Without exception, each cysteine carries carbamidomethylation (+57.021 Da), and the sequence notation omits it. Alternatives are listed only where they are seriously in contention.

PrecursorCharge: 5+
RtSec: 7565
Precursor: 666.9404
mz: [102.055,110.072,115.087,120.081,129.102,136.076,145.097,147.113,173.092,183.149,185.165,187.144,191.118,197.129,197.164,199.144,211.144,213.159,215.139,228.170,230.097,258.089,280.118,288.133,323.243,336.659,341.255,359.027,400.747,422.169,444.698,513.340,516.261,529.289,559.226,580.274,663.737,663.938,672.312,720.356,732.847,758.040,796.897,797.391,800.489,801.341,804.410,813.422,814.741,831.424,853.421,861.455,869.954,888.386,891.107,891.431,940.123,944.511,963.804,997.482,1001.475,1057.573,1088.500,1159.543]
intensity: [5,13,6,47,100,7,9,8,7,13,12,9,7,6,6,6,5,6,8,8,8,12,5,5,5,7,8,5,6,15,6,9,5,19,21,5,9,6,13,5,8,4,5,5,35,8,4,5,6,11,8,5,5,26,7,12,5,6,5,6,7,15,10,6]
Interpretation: KVITAFNDGLNHLDSLKGTFASLSELHCDK [99%]
Precursor error: -1.7 ppm | Explained intensity: 69% | Cleavages seen: 19 of 29 | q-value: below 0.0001 | Measured neutral mass: 3329.666 Da | Stretches of unproven order: K1-V2, N7-D8, G9-L10, N11-S15, G18-F20, C28-D29
Fragment assignments: immonium E = 102.055, immonium H = 110.072, immonium F = 120.081, y1-H2O = 129.102, int(TA-CO) = 145.097, y1 = 147.113, int(TA) = 173.092, int(VI-CO) = 185.165, int(IT-CO) = 187.144, int(IT-H2O) = 197.129, b2-NH3 = 211.144, int(VI) = 213.159, int(IT) = 215.139, b2 = 228.170, y4^2 = 280.118, b3-H2O = 323.243, y5^2 = 336.659, b3 = 341.255, y3 = 422.169, y7^2 = 444.698, b5 = 513.340, y4 = 559.226, y10^2 = 580.274, y5 = 672.312, y13^2 = 732.847, y20^3 = 758.040, y14^2 = 796.897, y6 = 801.341, b15-H2O^2 = 804.410, b15^2 = 813.422, y22^3 = 814.741, y15^2 = 853.421, b16-NH3^2 = 861.455, b16^2 = 869.954, y7 = 888.386, y24^3 = 891.107, y25^3 = 940.123, y26^3 = 963.804, y27^3 = 997.482, y8 = 1001.475, y9 = 1088.500, y10 = 1159.543

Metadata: This sample is of Mus musculus origin. Conditions of this sample: genotype: wild type; material: heart; extract: integral membrane fraction (carbonate-extracted); time: adult. Proteins were cut into peptides with trypsin.